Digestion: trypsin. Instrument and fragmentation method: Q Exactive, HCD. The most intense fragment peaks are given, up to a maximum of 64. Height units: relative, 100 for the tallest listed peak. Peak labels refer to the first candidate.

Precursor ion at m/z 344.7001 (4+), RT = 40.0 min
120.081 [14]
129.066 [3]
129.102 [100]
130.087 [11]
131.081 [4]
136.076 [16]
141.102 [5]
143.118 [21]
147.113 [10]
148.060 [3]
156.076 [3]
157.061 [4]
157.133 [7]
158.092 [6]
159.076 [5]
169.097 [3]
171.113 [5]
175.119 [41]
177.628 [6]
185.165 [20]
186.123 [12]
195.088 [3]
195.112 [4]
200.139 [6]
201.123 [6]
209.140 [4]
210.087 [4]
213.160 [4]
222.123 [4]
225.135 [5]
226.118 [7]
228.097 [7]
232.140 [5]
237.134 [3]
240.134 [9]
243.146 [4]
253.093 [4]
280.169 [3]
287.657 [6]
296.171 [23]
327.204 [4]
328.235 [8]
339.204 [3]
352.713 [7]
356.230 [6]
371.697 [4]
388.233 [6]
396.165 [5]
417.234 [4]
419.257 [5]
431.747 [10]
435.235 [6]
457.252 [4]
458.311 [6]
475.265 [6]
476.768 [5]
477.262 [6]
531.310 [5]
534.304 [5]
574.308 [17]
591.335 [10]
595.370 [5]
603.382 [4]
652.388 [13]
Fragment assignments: 175.119 y(1) +R, 591.335 y(4) +PYR, 296.171 y(4)++, 352.713 y(5)++ +L, 388.233 y(6)++ +A, 431.747 y(7)++ +S, 475.265 y(8)++ +S, 186.123 b(2) +GK, 243.146 b(3) +G, 356.230 b(4) +I, 158.092 y(1)-NH3, 574.308 y(4)-NH3, 287.657 y(4)-NH3++, 169.097 b(2)-NH3, 225.135 b(3)-H2O, 226.118 b(3)-NH3, 339.204 b(4)-NH3, 328.235 a(4), 136.076 imm(Y)
Putative IDs:
1) GKGIASSALPYRR (prob. 99%)
Modified residues: none
Monoisotopic mass: 1374.7732 Da
Precursor mass error: -1.4 ppm
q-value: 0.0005
Measured neutral mass: 1374.771 Da
Stretches of unproven order: G1-K2, P10-R12